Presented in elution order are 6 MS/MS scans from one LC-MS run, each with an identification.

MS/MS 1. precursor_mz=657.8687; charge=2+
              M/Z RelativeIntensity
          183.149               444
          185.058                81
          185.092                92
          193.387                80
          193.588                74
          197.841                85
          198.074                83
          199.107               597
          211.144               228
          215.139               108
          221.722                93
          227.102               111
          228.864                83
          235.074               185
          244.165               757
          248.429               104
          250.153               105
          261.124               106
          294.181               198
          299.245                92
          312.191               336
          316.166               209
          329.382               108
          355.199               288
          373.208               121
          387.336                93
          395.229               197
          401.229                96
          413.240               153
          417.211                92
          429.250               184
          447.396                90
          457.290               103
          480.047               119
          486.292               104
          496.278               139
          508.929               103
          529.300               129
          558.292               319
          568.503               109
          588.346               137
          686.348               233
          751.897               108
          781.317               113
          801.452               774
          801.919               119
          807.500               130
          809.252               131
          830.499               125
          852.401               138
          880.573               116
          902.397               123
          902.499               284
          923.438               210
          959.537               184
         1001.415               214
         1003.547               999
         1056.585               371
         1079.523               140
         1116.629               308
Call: TPITTPAFIEPK - high
Annotated peaks: 183.149 [int. PI-CO]; 199.107 [b2]; 211.144 [int. PI]; 215.139 [int. IT]; 227.102 [int. EP]; 244.165 [y2]; 294.181 [b3-H2O]; 312.191 [b3]; 316.166 [int. PAF]; 355.199 [y3-H2O]; 373.208 [y3]; 395.229 [b4-H2O]; 401.229 [y7²⁺]; 413.240 [b4]; 417.211 [int. TPAF]; 429.250 [int. PAFI]; 486.292 [y4]; 496.278 [b5-H2O]; 558.292 [int. PAFIE]; 801.452 [y7]; 902.499 [y8]; 1003.547 [y9]; 1116.629 [y10]

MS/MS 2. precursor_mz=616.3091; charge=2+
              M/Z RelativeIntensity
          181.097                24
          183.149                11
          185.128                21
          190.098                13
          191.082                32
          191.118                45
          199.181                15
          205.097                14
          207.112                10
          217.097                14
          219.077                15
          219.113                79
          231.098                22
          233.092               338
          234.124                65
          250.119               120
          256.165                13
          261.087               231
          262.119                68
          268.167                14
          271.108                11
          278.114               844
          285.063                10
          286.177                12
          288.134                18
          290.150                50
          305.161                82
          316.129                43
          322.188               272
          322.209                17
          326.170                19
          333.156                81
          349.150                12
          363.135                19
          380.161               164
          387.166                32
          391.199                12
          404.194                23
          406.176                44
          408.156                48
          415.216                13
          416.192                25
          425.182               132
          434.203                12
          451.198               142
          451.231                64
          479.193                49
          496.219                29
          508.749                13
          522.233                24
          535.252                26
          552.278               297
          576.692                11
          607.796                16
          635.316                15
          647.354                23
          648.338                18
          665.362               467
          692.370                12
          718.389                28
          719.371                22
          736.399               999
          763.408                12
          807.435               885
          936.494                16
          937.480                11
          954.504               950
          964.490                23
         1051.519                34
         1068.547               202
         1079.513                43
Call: YNFAALTEFR - high
Annotated peaks: 185.128 [int. AL]; 191.118 [int. FA-CO]; 219.113 [int. FA]; 231.098 [int. TE]; 234.124 [int. NF-CO]; 250.119 [a2]; 256.165 [int. AAL]; 261.087 [b2-NH3]; 262.119 [int. NF]; 268.167 [int. ALT-H2O]; 278.114 [b2]; 286.177 [int. ALT]; 290.150 [int. FAA]; 305.161 [y2-NH3]; 322.188 [y2]; 333.156 [int. NFA]; 404.194 [int. NFAA]; 408.156 [b3-NH3]; 415.216 [int. ALTE]; 425.182 [b3]; 434.203 [y3-NH3]; 451.231 [y3]; 479.193 [b4-NH3]; 496.219 [b4]; 535.252 [y4-NH3]; 552.278 [y4]; 607.796 [precursor-NH3²⁺]; 647.354 [y5-H2O]; 648.338 [y5-NH3]; 665.362 [y5]; 718.389 [y6-H2O]; 719.371 [y6-NH3]; 736.399 [y6]; 807.435 [y7]; 936.494 [y8-H2O]; 937.480 [y8-NH3]; 954.504 [y8]; 1051.519 [y9-NH3]; 1068.547 [y9]

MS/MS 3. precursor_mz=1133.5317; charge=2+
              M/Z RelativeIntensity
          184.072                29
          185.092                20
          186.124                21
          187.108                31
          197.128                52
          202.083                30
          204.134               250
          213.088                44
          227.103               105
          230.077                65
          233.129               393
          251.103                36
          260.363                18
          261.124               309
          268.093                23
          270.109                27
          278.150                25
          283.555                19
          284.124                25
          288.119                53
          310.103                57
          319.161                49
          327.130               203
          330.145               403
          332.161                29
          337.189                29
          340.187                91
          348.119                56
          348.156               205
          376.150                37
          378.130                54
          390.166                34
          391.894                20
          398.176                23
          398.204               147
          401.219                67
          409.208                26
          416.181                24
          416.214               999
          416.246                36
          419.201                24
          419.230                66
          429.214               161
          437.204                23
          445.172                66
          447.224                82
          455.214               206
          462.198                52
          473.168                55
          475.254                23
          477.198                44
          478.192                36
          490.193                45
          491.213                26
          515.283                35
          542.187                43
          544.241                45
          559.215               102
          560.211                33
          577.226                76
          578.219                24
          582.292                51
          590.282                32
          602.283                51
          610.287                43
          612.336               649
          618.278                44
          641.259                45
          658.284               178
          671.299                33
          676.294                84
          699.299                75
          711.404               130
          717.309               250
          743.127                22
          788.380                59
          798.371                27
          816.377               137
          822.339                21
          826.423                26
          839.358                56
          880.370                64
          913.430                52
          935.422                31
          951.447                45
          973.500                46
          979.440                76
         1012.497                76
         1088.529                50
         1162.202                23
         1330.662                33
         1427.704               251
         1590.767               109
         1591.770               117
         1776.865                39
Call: NDPYSVYPELDFDVPVPDGK - high
Annotated peaks: 185.092 [int. DP-CO]; 186.124 [y2-H2O]; 187.108 [y2-NH3]; 197.128 [int. VP]; 202.083 [a2]; 204.134 [y2]; 213.088 [int. DP]; 227.103 [int. PE]; 230.077 [b2]; 233.129 [int. PY-CO]; 251.103 [int. YS]; 261.124 [int. PY]; 270.109 [int. PDG]; 310.103 [b3-NH3]; 319.161 [y3]; 327.130 [b3]; 330.145 [int. PYS-H2O]; 340.187 [int. PEL]; 348.156 [int. PYS]; 376.150 [int. DPY]; 378.130 [int. DFD]; 390.166 [int. YPE]; 398.204 [y4-H2O]; 409.208 [int. PVPD]; 416.214 [y4]; 447.224 [int. PYSV]; 455.214 [int. PELD]; 462.198 [a4]; 473.168 [b4-NH3]; 477.198 [int. DFDV]; 490.193 [b4]; 491.213 [int. LDFD]; 515.283 [y5]; 559.215 [b5-H2O]; 577.226 [b5]; 602.283 [int. PELDF]; 610.287 [int. PYSVY]; 612.336 [y6]; 658.284 [b6-H2O]; 676.294 [b6]; 711.404 [y7]; 717.309 [int. PELDFD]; 826.423 [y8]; 839.358 [b7]; 973.500 [y9]; 1088.529 [y10]; 1330.662 [y12]; 1427.704 [y13]; 1590.767 [y14]; 1591.770 [y14 isotope]; 1776.865 [y16]

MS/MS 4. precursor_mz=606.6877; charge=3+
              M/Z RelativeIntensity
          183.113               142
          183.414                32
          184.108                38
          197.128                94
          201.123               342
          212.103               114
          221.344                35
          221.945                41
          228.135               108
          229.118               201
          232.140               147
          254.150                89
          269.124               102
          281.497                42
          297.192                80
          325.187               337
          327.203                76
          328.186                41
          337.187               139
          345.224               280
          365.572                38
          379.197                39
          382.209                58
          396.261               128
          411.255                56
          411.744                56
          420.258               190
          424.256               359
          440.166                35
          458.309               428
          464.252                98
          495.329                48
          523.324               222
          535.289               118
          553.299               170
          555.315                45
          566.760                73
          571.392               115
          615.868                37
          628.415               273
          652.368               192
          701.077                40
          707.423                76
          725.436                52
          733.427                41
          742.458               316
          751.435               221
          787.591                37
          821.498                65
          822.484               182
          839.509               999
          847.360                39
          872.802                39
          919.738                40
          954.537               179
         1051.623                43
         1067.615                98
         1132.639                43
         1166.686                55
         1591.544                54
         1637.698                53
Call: EVPVGAVVLDPNGLIIGR - high
Annotated peaks: 184.108 [int. PN-CO]; 197.128 [int. VP]; 201.123 [a2]; 212.103 [int. PN]; 228.135 [int. VGA]; 229.118 [b2]; 232.140 [y2]; 254.150 [int. PVG]; 269.124 [int. PNG]; 325.187 [int. PVGA]; 327.203 [int. VGAV]; 328.186 [int. VLD]; 345.224 [y3]; 382.209 [int. PNGL]; 411.744 [y8-NH3²⁺]; 420.258 [y8²⁺]; 424.256 [int. PVGAV]; 458.309 [y4]; 464.252 [b5-H2O]; 523.324 [int. PVGAVV]; 535.289 [b6-H2O]; 553.299 [b6]; 571.392 [y5]; 628.415 [y6]; 652.368 [b7]; 725.436 [y7-NH3]; 733.427 [b8-H2O]; 742.458 [y7]; 751.435 [b8]; 822.484 [y8-NH3]; 839.509 [y8]; 954.537 [y9]; 1067.615 [y10]; 1166.686 [y11]

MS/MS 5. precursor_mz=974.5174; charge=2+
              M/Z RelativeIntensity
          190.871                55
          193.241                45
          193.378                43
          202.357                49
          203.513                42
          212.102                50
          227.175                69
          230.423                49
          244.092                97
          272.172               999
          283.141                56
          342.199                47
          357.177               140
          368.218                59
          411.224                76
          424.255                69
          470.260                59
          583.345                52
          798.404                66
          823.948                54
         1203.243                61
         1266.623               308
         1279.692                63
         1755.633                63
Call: GADLLLVPANWPGGSLDPR - fairly high
Annotated peaks: 212.102 [int. PGG]; 227.175 [int. LL]; 244.092 [b3]; 272.172 [y2]; 283.141 [int. PAN]; 342.199 [int. DLL]; 357.177 [b4]; 470.260 [b5]; 583.345 [b6]; 798.404 [y8]; 1266.623 [y12]

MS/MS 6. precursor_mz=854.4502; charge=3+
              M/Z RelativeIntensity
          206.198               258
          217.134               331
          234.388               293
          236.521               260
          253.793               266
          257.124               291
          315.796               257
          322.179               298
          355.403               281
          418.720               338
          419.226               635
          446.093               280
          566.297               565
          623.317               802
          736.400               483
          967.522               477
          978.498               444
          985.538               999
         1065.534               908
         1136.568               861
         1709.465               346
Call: QPLPFTTSLLQQAASNQLGFGSQK - fairly high
Annotated peaks: 257.124 [int. QQ]; 322.179 [b3-NH3]; 419.226 [y4]; 566.297 [y5]; 623.317 [y6]; 736.400 [y7]; 967.522 [b9-H2O]; 978.498 [y9]; 985.538 [b9]; 1065.534 [y10]; 1136.568 [y11]

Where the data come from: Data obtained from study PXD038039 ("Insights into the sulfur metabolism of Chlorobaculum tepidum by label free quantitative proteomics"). This sample is of Chlorobaculum tepidum TLS origin. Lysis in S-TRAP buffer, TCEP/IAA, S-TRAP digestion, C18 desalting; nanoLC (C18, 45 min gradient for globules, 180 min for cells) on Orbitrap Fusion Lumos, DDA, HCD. Recorded for this sample: material: extracellular sulfur globules; time: 40 hours post incubation. The protease here was trypsin. Peptides were fragmented with HCD.